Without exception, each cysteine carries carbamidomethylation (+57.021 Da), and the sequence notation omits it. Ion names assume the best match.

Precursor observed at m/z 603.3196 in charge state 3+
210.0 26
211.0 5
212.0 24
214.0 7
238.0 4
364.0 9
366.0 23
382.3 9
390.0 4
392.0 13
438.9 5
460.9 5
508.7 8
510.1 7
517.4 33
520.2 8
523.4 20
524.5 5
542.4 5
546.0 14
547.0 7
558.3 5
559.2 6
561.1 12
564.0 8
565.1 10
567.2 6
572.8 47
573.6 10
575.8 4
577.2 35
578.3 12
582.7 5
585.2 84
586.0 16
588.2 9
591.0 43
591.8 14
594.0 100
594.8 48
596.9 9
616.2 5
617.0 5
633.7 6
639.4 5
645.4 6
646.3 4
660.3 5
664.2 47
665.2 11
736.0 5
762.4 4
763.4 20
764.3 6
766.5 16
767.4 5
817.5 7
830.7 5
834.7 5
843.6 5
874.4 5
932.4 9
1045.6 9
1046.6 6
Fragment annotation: y4 520.2 | y5 577.2 | y6 664.2 | y7 763.4 | y7(2+) 382.3 | y8(2+) 438.9 | y14(2+) 766.5 | b8 932.4 | b9 1045.6 | b9(2+) 523.4 | b10(2+) 572.8 | b11(2+) 616.2 | b15(2+) 817.5 | y5-H2O 559.2 | b5-H2O 585.2 | b10-H2O(2+) 564.0 | y5+i 578.3 | b5-H2O+i 586.0 | y6+i 665.2 | y7+i 764.3 | b9+i 1046.6
Rank 1: YLTKPLSEIVSGDTER
Assignment confidence: 99%
Chemical formula: C79H130N20O28
Mass error: +0.3 ppm
Matched intensity: 42%
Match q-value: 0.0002
Observed mass: 1806.937 Da
Residues the ladder does not order: Y1-L2, T3-E8, D13-E15

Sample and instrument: Sampled organism(s): Chlamydomonas reinhardtii. The peptides result from digestion with trypsin. Expect fragment mass errors of up to 0.5 m/z.